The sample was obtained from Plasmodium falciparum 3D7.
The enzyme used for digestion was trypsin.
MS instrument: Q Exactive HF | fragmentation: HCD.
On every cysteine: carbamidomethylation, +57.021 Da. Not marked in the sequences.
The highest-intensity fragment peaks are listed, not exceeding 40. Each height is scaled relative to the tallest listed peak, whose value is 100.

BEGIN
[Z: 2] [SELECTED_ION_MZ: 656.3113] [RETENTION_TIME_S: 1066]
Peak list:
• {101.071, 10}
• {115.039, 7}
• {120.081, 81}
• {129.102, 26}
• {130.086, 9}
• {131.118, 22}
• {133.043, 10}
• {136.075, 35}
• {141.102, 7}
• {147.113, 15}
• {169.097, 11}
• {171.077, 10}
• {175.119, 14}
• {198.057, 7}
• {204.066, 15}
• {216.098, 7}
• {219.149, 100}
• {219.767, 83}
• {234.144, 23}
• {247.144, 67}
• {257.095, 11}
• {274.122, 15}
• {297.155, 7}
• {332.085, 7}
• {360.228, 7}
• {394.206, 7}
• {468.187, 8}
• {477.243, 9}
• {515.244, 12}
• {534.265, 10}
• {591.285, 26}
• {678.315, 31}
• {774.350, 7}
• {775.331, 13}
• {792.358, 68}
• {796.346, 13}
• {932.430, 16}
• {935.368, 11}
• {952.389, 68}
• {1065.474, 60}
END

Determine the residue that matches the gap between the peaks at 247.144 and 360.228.
The spacing comes out at 113.084. That corresponds to leucine or isoleucine (L/I), residue mass 113.084.

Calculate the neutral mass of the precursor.
1310.608 Da = 2 × (m/z − 1.00728).

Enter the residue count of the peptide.
Residues: 12.

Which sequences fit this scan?
FVLCNSGGSQSR, 99%

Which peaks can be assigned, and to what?
Imm-Q at 101.071, Imm-F at 120.081, Imm-C(cam) at 133.043, y1 at 175.119, int. SQ at 216.098, a2 at 219.149, b2 at 247.144, int. LC at 274.122, b3 at 360.228, y9-17^2+ at 468.187, y4 at 477.243, y5 at 534.265, y6 at 591.285, y7 at 678.315, y8-18 at 774.350, y8-17 at 775.331, y8 at 792.358, y9-17 at 935.368, y9 at 952.389, y10 at 1065.474

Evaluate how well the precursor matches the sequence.
The expected m/z is 656.3091, making the error +3.3 ppm.

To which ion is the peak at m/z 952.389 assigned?
Peak at m/z 952.389, assigned y9: the last 9 residues (CNSGGSQSR), charge 1+.